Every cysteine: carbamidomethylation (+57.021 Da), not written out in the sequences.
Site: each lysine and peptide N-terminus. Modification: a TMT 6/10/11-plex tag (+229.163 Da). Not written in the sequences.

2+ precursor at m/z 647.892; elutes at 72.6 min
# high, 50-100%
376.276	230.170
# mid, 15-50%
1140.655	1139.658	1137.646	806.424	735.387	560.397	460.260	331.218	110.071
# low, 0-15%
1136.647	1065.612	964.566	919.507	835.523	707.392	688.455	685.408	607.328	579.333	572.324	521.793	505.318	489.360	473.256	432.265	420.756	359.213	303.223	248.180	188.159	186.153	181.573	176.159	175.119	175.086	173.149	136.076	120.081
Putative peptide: TEFQALK
Confidence in the match: 99%
Other contenders: none in contention
Mods: only the fixed ones
Theoretical neutral mass: 1293.7698 Da
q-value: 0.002
From protein: Neurabin-1 (Ppp1r9a, H3BJD6)
Fragment ions:
ion	m/z
y1	376.276
y2	489.360
y3	560.397
y4	688.455
y5	835.523
y6	964.566
b1	331.218
b2	460.260
b3	607.328
b4	735.387
b5	806.424
b6	919.507
a1	303.223
a2	432.265
a3	579.333
a4	707.392
immonium F	120.081
whole tag	230.170

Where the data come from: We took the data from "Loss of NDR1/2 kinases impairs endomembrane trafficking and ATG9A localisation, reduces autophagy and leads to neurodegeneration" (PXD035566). Biological source: Mus musculus. The sample: strain: C57BL/6J background; material: hippocampus; time: postnatal day 20; extract: total proteome (phospho-enrichment flow-through), high-pH reversed-phase fraction; tmt mix: 5 control and 5 Ndr1/2 double knockout hippocampi; fraction: high-pH fraction 4. Protease: trypsin. Peptides were fragmented with HCD and the spectra were recorded on Orbitrap Eclipse.